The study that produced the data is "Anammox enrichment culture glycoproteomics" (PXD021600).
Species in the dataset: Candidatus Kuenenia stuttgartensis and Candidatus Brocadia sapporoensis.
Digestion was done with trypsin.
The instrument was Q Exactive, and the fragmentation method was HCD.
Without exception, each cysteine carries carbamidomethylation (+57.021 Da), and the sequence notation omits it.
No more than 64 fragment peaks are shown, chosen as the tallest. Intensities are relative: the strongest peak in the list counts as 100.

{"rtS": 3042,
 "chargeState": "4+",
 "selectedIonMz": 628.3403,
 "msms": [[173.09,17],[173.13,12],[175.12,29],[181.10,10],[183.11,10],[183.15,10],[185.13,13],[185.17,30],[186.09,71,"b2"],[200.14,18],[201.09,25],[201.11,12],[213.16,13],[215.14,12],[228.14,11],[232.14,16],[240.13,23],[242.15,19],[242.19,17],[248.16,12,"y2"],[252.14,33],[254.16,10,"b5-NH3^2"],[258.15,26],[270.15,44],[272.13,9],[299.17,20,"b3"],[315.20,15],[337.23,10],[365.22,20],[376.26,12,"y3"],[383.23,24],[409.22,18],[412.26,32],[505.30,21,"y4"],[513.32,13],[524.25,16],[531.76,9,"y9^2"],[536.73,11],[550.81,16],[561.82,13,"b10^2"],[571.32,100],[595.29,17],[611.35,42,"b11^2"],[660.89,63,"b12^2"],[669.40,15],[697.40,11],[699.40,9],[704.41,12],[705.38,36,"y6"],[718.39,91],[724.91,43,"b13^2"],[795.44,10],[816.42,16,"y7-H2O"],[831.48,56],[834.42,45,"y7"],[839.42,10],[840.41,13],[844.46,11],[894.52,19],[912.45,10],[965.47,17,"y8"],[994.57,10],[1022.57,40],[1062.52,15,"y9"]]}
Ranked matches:
1) ANIKPLDDRVVVQPMEAEEKTK (99%)
Formula: C108H184N30O36S
Calculated monoisotopic mass: 2509.3210 Da
Matched intensity: 31%
Bonds covered: 12 of 21
Source protein: Co-chaperonin GroES (groES, Q1PY42)
Observed mass: 2509.332 Da
Order taken from the database: A1-N2, K4-V10, A17-E18, T21-K22